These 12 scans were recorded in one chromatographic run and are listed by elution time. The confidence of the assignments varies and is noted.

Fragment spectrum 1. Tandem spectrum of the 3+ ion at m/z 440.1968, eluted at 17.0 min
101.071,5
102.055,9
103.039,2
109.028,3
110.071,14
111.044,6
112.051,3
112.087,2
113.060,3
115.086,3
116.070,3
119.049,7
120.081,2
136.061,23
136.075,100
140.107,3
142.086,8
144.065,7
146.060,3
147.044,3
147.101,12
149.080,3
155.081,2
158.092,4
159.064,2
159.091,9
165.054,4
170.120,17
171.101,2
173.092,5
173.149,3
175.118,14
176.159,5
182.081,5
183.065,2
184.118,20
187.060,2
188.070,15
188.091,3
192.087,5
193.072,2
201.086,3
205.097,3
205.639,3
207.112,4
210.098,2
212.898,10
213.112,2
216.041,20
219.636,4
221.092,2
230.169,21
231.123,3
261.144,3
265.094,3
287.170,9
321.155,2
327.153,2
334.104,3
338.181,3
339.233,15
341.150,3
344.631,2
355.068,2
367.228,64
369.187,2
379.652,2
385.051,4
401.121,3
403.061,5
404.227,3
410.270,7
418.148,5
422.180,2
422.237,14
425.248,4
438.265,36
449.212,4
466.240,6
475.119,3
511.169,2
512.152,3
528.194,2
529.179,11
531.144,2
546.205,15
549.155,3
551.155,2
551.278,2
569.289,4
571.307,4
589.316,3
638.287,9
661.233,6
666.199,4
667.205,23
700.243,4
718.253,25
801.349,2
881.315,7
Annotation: 101.071 (immonium Q) | 110.071 (immonium H) | 112.087 (immonium R-NH3) | 136.075 (immonium Y) | 158.092 (y1-NH3+) | 175.118 (y1+) | 184.118 (b1++) | 216.041 (immonium Y(ph)) | 219.636 (b2++) | 221.092 (int. YG) | 230.169 (whole tag) | 265.094 (y3-NH3++) | 339.233 (a1+) | 367.228 (b1+) | 401.121 (y2-NH3+) | 410.270 (a2+) | 418.148 (y2+) | 438.265 (b2+) | 528.194 (y3-H2O+) | 529.179 (y3-NH3+) | 546.205 (y3+) | 661.233 (y4+) | 700.243 (y5-H2O+) | 718.253 (y5+) | 881.315 (y6+)
Possible sequences:
  [TMT6plex]-HAYGDQY[Phospho]R - 99%
Precursor error: -1.5 ppm
Organism: Homo sapiens
Order not shown by the fragments: none

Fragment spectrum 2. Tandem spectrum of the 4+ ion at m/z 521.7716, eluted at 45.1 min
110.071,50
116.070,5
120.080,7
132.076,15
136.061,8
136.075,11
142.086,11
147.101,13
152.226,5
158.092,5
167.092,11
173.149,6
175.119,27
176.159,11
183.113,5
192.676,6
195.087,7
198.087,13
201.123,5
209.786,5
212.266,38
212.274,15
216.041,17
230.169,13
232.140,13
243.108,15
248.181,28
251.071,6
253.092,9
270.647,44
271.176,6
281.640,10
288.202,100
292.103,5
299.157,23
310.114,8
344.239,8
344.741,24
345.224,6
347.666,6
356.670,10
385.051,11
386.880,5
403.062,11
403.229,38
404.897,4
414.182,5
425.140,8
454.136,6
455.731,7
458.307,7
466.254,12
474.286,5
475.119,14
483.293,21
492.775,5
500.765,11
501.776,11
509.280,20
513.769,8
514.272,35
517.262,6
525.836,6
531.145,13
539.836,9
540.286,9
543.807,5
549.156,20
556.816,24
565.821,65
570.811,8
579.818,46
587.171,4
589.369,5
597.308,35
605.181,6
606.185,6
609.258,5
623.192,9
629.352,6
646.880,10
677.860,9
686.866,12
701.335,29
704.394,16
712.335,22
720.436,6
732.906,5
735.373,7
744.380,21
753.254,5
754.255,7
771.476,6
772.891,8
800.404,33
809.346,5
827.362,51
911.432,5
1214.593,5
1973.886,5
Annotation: 110.071 (immonium H) | 136.075 (immonium Y) | 158.092 (y1-NH3+) | 167.092 (int. GH-CO) | 175.119 (y1+) | 195.087 (int. GH) | 216.041 (immonium Y(ph)) | 230.169 (whole tag) | 253.092 (int. HD) | 270.647 (y4++) | 271.176 (y2-NH3+) | 288.202 (y2+) | 299.157 (y5++) | 310.114 (int. DGH) | 344.741 (b2++) | 347.666 (y6-H2O++) | 356.670 (y6++) | 403.229 (y3+) | 414.182 (y7++) | 425.140 (int. DDGH) | 466.254 (b3++) | 514.272 (b4-H2O++) | 517.262 (parent-H2O++++) | 540.286 (y4+) | 570.811 (b5-H2O++) | 579.818 (b5++) | 597.308 (y5+) | 629.352 (b6++) | 677.860 (b7-H2O++) | 686.866 (b7++) | 712.335 (y6+) | 735.373 (b8-H2O++) | 744.380 (b8++) | 772.891 (b9++) | 809.346 (y7-H2O+) | 827.362 (y7+)
Possible sequences:
  [TMT6plex]-TK[TMT6plex]Y[Phospho]NLVDDGHDLR - 99%
Precursor error: +3.2 ppm
Organism: Homo sapiens
Order not shown by the fragments: T1-K2, N4-L5

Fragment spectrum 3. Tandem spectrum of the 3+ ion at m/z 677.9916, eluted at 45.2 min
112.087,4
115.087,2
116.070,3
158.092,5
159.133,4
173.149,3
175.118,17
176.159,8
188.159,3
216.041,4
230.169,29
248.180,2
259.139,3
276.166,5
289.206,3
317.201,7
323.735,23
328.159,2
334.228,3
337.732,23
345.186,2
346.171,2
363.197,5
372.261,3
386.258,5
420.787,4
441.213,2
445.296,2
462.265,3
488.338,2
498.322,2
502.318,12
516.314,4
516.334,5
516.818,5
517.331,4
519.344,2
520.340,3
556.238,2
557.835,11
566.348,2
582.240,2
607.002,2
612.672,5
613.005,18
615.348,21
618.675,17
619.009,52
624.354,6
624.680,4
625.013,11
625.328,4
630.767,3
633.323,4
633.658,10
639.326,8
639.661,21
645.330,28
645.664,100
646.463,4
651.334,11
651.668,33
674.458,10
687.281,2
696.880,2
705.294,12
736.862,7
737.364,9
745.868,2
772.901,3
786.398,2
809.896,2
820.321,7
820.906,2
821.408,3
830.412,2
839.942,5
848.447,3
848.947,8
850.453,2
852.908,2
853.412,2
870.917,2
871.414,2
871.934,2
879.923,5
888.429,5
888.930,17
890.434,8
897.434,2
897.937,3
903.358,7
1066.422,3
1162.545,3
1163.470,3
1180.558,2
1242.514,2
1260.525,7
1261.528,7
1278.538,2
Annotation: 112.087 (immonium R-NH3) | 158.092 (y1-NH3+) | 175.118 (y1+) | 216.041 (immonium Y(ph)) | 230.169 (whole tag) | 259.139 (y2-NH3+) | 276.166 (y2+) | 289.206 (a1+) | 317.201 (b1+) | 337.732 (b2++) | 345.186 (y3-H2O+) | 346.171 (y3-NH3+) | 363.197 (y3+) | 386.258 (b3++) | 462.265 (y4+) | 516.314 (b5++) | 557.835 (b6-H3PO4++) | 582.240 (y9-H3PO4++) | 615.348 (b7-H3PO4++) | 630.767 (y10-H3PO4++) | 645.330 (parent-H3PO4+++) | 646.463 (a2+) | 674.458 (b2+) | 687.281 (y5-H2O+) | 705.294 (y5+) | 736.862 (b8-H3PO4++) | 737.364 (b8-H3PO4++ isotope) | 786.398 (b9-H3PO4++) | 820.321 (y6+) | 903.358 (y7-H3PO4+) | 1066.422 (y8-H3PO4+) | 1163.470 (y9-H3PO4+) | 1260.525 (y10-H3PO4+) | 1261.528 (y10-H3PO4+ isotope)
Possible sequences:
  [TMT6plex]-SK[TMT6plex]PPYT[Phospho]DY[Phospho]VSTR - 99%
Precursor error: +0.4 ppm
Organism: Homo sapiens
Order not shown by the fragments: P4-Y5

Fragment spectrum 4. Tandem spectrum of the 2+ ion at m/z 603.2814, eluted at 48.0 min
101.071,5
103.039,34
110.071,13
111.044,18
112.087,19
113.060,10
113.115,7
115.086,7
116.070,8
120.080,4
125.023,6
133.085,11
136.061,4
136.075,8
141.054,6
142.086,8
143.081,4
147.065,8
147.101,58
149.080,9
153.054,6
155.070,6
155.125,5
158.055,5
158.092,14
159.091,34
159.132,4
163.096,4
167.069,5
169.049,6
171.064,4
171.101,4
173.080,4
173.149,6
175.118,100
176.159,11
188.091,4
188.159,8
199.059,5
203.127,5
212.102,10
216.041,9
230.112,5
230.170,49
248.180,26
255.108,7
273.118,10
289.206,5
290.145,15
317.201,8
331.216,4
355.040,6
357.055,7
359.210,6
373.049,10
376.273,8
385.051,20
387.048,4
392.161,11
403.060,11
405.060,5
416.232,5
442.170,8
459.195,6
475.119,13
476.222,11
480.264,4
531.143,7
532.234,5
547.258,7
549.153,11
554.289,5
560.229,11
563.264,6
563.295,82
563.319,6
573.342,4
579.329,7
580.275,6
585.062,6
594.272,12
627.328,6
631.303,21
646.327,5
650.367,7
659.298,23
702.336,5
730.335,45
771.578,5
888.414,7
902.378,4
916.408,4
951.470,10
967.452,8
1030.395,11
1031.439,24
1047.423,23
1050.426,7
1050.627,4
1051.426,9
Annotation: 112.087 (immonium R-NH3) | 136.075 (immonium Y) | 158.092 (y1-NH3+) | 159.091 (immonium W) | 175.118 (y1+) | 216.041 (immonium Y(ph)) | 230.170 (whole tag) | 273.118 (y2-NH3+) | 289.206 (a1+) | 290.145 (y2+) | 317.201 (b1+) | 459.195 (y3-NH3+) | 476.222 (y3+) | 532.234 (a2+) | 547.258 (y4+) | 554.289 (parent-H3PO4++) | 560.229 (b2+) | 594.272 (parent-H2O++) | 631.303 (a3+) | 646.327 (y5+) | 659.298 (b3+) | 702.336 (a4+) | 730.335 (b4+) | 888.414 (a5+) | 916.408 (b5+) | 1031.439 (b6+)
Possible sequences:
  [TMT6plex]-SY[Phospho]VAWDR - 99%
Precursor error: +0.1 ppm
Organism: Homo sapiens
Order not shown by the fragments: none

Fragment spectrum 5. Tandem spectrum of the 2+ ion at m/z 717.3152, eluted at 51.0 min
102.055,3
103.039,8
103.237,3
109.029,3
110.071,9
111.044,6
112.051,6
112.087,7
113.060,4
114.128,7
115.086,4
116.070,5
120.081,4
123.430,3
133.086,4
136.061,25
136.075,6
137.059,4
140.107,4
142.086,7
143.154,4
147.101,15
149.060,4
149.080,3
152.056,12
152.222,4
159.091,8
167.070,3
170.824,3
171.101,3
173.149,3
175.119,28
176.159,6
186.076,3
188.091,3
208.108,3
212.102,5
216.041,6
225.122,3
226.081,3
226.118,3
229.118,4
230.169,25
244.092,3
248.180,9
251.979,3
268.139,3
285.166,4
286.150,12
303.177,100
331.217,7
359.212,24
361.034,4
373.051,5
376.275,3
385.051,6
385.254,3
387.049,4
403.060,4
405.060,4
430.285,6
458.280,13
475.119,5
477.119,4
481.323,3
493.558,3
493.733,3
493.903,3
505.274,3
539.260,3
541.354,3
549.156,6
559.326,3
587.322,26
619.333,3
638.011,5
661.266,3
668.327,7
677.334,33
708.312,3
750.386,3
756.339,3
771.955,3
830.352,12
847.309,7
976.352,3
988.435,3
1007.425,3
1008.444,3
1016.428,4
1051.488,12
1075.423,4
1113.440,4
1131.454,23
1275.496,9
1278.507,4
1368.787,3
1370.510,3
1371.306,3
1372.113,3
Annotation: 102.055 (immonium E) | 112.087 (immonium R-NH3) | 136.075 (immonium Y) | 159.091 (immonium W) | 175.119 (y1+) | 216.041 (immonium Y(ph)) | 229.118 (int. VE) | 230.169 (whole tag) | 244.092 (int. DQ) | 285.166 (y2-H2O+) | 286.150 (y2-NH3+) | 303.177 (y2+) | 331.217 (a1+) | 359.212 (b1+) | 430.285 (a2+) | 458.280 (b2+) | 559.326 (a3+) | 587.322 (b3+) | 668.327 (parent-H3PO4++) | 708.312 (parent-H2O++) | 830.352 (b4+) | 847.309 (y5+) | 976.352 (y6+) | 988.435 (a5+) | 1016.428 (b5+) | 1075.423 (y7+) | 1113.440 (b6-H2O+) | 1131.454 (b6+)
Possible sequences:
  [TMT6plex]-EVEY[Phospho]WDQR - 99%
Precursor error: -4.8 ppm
Order not shown by the fragments: none

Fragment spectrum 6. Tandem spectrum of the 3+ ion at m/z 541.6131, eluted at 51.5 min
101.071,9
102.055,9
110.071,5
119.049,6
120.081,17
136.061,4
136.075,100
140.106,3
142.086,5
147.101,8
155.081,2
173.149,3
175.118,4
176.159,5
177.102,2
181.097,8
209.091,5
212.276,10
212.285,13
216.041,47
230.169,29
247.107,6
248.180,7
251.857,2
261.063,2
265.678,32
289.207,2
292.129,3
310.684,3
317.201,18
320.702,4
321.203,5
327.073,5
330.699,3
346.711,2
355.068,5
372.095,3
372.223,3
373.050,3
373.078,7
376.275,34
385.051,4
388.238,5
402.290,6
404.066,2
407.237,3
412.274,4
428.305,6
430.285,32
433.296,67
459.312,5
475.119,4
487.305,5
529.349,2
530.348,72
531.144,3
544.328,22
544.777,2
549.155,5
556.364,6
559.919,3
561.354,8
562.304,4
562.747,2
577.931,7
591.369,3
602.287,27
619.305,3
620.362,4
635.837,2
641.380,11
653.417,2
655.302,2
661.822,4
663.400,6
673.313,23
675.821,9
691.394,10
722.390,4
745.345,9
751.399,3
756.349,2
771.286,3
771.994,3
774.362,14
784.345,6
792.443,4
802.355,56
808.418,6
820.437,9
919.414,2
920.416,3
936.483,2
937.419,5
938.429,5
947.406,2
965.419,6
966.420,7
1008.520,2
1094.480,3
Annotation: 101.071 (immonium Q) | 102.055 (immonium E) | 136.075 (immonium Y) | 155.081 (int. PG) | 216.041 (immonium Y(ph)) | 230.169 (whole tag) | 265.678 (y3++) | 289.207 (a1+) | 292.129 (int. YQ) | 317.201 (b1+) | 355.068 (int. Y[Phospho]E-H2O) | 373.078 (int. Y[Phospho]E) | 376.275 (y1+) | 402.290 (a2+) | 412.274 (b2-H2O+) | 430.285 (b2+) | 433.296 (y2+) | 530.348 (y3+) | 641.380 (y4-NH3+) | 655.302 (b3-H2O+) | 673.313 (b3+) | 774.362 (a4+) | 784.345 (b4-H2O+) | 802.355 (b4+) | 937.419 (a5+) | 938.429 (a5+ isotope) | 947.406 (b5-H2O+) | 965.419 (b5+) | 966.420 (b5+ isotope)
Possible sequences:
  [TMT6plex]-SIY[Phospho]EYQPGK[TMT6plex] - 99%
Precursor error: +1.0 ppm
Organism: Homo sapiens
Order not shown by the fragments: none

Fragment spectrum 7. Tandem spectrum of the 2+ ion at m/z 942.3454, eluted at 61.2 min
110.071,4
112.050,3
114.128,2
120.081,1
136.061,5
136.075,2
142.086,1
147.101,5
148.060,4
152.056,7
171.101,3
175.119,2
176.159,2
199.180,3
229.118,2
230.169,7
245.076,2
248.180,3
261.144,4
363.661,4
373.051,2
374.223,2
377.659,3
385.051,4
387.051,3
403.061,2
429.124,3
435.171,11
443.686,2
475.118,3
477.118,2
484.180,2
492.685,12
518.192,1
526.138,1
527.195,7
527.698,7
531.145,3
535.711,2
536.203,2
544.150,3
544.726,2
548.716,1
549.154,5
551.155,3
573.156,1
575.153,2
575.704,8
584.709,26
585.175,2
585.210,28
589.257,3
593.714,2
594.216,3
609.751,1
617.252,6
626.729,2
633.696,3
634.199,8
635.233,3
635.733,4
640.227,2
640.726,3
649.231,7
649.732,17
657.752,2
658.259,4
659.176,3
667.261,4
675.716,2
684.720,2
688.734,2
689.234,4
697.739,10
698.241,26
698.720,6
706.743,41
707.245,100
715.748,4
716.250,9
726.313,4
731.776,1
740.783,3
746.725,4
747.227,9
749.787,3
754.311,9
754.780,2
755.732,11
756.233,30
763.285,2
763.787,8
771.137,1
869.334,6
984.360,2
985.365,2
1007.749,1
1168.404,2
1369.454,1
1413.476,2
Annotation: 110.071 (immonium H) | 136.075 (immonium Y) | 148.060 (y1+) | 230.169 (whole tag) | 261.144 (y2+) | 374.223 (b2+) | 492.685 (b6++) | 527.195 (b7-H3PO4++) | 527.698 (b7-H3PO4++ isotope) | 584.709 (b8-H3PO4++) | 585.210 (b8-H3PO4++ isotope) | 589.257 (a3+) | 617.252 (b3+) | 633.696 (b8++) | 649.231 (b9-H3PO4++) | 706.743 (b10-H3PO4++) | 726.313 (a4+) | 746.725 (b10-H2O++) | 754.311 (b4+) | 755.732 (b10++) | 763.285 (b11-H3PO4++) | 869.334 (b5+) | 984.360 (b6+) | 985.365 (b6+ isotope) | 1168.404 (b8-H3PO4+)
Possible sequences:
  [TMT6plex]-SGY[Phospho]HDDS[Phospho]DEDLLE - 65%
  [TMT6plex]-S[Phospho]GYHDDS[Phospho]DEDLLE - 35%
Organism: Homo sapiens

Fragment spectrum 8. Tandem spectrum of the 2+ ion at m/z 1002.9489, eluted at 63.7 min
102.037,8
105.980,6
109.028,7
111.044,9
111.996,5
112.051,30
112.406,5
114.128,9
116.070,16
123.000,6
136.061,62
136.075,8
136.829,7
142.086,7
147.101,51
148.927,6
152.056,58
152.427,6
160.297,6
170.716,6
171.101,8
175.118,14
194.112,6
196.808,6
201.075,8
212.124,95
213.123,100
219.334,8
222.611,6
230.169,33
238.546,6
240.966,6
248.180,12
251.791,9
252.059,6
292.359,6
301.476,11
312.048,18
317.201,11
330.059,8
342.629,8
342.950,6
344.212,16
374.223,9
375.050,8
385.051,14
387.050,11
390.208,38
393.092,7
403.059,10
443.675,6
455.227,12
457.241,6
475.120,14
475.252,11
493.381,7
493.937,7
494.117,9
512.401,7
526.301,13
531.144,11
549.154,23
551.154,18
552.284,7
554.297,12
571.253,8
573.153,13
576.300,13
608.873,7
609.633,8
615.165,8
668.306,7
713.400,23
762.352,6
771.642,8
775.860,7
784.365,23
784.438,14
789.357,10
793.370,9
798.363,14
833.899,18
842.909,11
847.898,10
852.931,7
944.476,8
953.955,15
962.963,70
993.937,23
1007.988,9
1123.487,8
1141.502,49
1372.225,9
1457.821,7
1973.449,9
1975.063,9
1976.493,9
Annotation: 116.070 (y1+) | 136.075 (immonium Y) | 213.123 (y2+) | 230.169 (whole tag) | 344.212 (b1+) | 455.227 (int. PPPY) | 457.241 (b2-H2O+) | 475.252 (b2+) | 554.297 (int. PPPYV) | 571.253 (b7-H3PO4++) | 576.300 (b3+) | 668.306 (b9-H3PO4++) | 798.363 (b11-H3PO4++) | 847.898 (b12-H3PO4++) | 953.955 (parent-H3PO4++) | 993.937 (parent-H2O++) | 1141.502 (b7-H3PO4+)
Possible sequences:
  [TMT6plex]-NMTPY[Phospho]RS[Phospho]PPPYVPP - 98%
Precursor error: +0.6 ppm
Organism: Homo sapiens
Order not shown by the fragments: P4-V12

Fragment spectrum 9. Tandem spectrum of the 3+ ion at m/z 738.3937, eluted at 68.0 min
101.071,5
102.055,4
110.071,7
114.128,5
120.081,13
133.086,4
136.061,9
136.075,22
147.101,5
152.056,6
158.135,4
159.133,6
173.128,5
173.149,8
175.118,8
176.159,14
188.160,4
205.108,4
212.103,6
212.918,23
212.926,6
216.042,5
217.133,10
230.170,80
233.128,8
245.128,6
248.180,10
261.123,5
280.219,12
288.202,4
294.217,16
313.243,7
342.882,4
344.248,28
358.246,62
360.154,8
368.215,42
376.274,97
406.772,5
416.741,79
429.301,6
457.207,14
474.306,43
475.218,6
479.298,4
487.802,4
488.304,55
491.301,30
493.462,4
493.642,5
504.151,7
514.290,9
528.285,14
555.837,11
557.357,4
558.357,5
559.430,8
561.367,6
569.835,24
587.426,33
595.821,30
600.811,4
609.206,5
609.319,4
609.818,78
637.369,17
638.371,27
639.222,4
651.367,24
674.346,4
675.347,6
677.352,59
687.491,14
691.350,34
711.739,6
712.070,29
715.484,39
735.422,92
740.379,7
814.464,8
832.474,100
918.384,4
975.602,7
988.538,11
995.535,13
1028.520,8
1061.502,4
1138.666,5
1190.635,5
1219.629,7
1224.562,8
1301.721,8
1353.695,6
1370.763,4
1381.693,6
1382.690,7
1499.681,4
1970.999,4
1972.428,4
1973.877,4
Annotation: 101.071 (immonium Q) | 120.081 (immonium F) | 136.075 (immonium Y) | 216.042 (immonium Y(ph)) | 217.133 (int. PF-CO) | 230.170 (whole tag) | 233.128 (int. PY-CO) | 245.128 (int. PF) | 261.123 (int. PY) | 294.217 (b1++) | 358.246 (b2++) | 360.154 (int. PFD) | 368.215 (y4++) | 376.274 (y1+) | 406.772 (b3++) | 416.741 (y5++) | 457.207 (int. PPFD) | 479.298 (b4-H2O++) | 488.304 (b4++) | 491.301 (y2+) | 504.151 (int. PYY[Phospho]) | 559.430 (a1+) | 587.426 (b1+) | 600.811 (b5-H2O++) | 609.818 (b5++) | 638.371 (y3+) | 687.491 (a2+) | 691.350 (b6++) | 715.484 (b2+) | 735.422 (y4+) | 814.464 (y5-H2O+) | 832.474 (y5+) | 975.602 (b4+) | 995.535 (y6+) | 1353.695 (a6+) | 1381.693 (b6+) | 1382.690 (b6+ isotope)
Possible sequences:
  [TMT6plex]-K[TMT6plex]QPYY[Phospho]YPPFDK[TMT6plex] - 80%
  [TMT6plex]-K[TMT6plex]QPYYY[Phospho]PPFDK[TMT6plex] - 15%
Organism: Homo sapiens

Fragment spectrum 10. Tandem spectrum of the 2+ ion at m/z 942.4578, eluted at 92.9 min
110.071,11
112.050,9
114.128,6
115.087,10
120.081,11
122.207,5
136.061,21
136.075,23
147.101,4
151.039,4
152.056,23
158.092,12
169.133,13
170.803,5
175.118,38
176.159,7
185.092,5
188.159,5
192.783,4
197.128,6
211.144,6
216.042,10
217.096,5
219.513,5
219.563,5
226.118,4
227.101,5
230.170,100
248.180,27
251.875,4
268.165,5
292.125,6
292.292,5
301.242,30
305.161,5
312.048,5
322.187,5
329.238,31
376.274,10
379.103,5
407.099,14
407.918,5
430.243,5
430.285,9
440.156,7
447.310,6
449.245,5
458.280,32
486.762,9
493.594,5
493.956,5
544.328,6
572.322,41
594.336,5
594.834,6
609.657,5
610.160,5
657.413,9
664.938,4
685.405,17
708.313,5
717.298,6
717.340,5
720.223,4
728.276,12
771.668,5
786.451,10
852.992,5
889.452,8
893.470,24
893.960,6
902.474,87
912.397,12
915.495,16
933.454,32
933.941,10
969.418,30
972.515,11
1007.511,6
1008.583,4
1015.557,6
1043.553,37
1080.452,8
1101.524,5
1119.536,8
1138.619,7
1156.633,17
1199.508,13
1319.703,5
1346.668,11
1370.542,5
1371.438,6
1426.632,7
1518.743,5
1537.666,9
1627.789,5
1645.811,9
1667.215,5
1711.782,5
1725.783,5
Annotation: 120.081 (immonium F) | 136.075 (immonium Y) | 158.092 (y1-NH3+) | 175.118 (y1+) | 216.042 (immonium Y(ph)) | 230.170 (whole tag) | 301.242 (a1+) | 305.161 (y2-NH3+) | 322.187 (y2+) | 329.238 (b1+) | 379.103 (int. YY[Phospho]-CO) | 407.099 (int. YY[Phospho]) | 430.285 (a2+) | 458.280 (b2+) | 544.328 (a3+) | 572.322 (b3+) | 657.413 (a4+) | 685.405 (b4+) | 728.276 (y4+) | 786.451 (b5+) | 893.470 (parent-H3PO4++) | 912.397 (y6+) | 915.495 (b6+) | 933.454 (parent-H2O++) | 933.941 (parent-NH3++) | 969.418 (y7+) | 972.515 (b7+) | 1015.557 (a8+) | 1043.553 (b8+) | 1080.452 (y8-H2O+) | 1138.619 (b9-H2O+) | 1156.633 (b9+) | 1199.508 (y9+) | 1319.703 (b10+) | 1426.632 (y11+) | 1537.666 (y12-H2O+)
Possible sequences:
  [TMT6plex]-VENLTEGAIYY[Phospho]FR - 85%
  [TMT6plex]-VENLTEGAIY[Phospho]YFR - 10%
Precursor error: -3.1 ppm
Organism: Homo sapiens
Order not shown by the fragments: none

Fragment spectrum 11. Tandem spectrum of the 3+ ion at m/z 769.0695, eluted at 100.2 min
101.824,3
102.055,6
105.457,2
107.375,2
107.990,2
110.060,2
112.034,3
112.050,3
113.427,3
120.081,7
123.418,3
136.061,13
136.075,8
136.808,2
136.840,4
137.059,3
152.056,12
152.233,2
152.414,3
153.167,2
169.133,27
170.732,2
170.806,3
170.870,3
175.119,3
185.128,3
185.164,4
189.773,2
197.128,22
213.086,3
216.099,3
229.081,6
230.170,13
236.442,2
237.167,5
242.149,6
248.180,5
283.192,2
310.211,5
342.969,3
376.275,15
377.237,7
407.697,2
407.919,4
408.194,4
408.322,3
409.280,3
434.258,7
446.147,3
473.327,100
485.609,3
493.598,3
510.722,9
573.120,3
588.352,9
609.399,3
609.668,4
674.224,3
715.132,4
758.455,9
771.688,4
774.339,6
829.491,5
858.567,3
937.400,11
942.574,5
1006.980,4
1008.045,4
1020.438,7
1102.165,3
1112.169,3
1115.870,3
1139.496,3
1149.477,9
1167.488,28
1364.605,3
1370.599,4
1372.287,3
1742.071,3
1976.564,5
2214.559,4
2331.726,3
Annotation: 102.055 (immonium E) | 120.081 (immonium F) | 136.075 (immonium Y) | 169.133 (int. PV-CO) | 185.128 (int. IA) | 197.128 (int. PV) | 213.086 (int. DP) | 230.170 (whole tag) | 237.167 (y2++) | 242.149 (int. IAG) | 310.211 (int. PVI) | 376.275 (y1+) | 377.237 (b1+) | 434.258 (b2+) | 473.327 (y2+) | 588.352 (y3+) | 758.455 (y5+) | 774.339 (b4+) | 829.491 (y6+) | 937.400 (b5+) | 942.574 (y7+) | 1020.438 (b6-H2O+) | 1139.496 (a7+) | 1149.477 (b7-H2O+) | 1167.488 (b7+)
Possible sequences:
  [TMT6plex]-FGPY[Phospho]YTEPVIAGLDPK[TMT6plex] - 95%
Precursor error: +0.8 ppm
Organism: Homo sapiens
Order not shown by the fragments: P3-Y4, T6-E7, P8-V9, G12-L13

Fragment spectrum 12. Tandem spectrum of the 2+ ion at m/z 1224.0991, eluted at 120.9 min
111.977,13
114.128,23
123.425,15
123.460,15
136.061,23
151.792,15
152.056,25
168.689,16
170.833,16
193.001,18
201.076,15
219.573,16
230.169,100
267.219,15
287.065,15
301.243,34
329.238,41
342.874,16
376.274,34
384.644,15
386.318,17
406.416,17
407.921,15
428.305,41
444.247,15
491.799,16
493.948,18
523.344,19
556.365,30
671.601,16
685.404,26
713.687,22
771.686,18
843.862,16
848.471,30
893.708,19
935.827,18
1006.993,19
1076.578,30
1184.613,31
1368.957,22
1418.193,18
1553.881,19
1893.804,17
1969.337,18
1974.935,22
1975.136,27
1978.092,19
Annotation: 230.169 (whole tag) | 301.243 (a1+) | 329.238 (b1+) | 376.274 (y1+) | 428.305 (b2+) | 523.344 (y2+) | 556.365 (b3+) | 685.404 (b4+) | 848.471 (b5+) | 1076.578 (b7+)
Possible sequences:
  [TMT6plex]-VVQEYIDAFSDY[Phospho]ANFK[TMT6plex] - 90%
  [TMT6plex]-VVQEYIDAFS[Phospho]DYANFK[TMT6plex] - 5%
Precursor error: -1.1 ppm
Organism: Homo sapiens
Order not shown by the fragments: I6-D7, A8-N14

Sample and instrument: Material from Homo sapiens was analysed. Recorded for this sample: strain: patient-derived xenograft line GBM12; material: glioblastoma xenograft tumour tissue; health: glioblastoma; method: TMT5plex labelling. The enzyme used for digestion was trypsin. These are HCD spectra.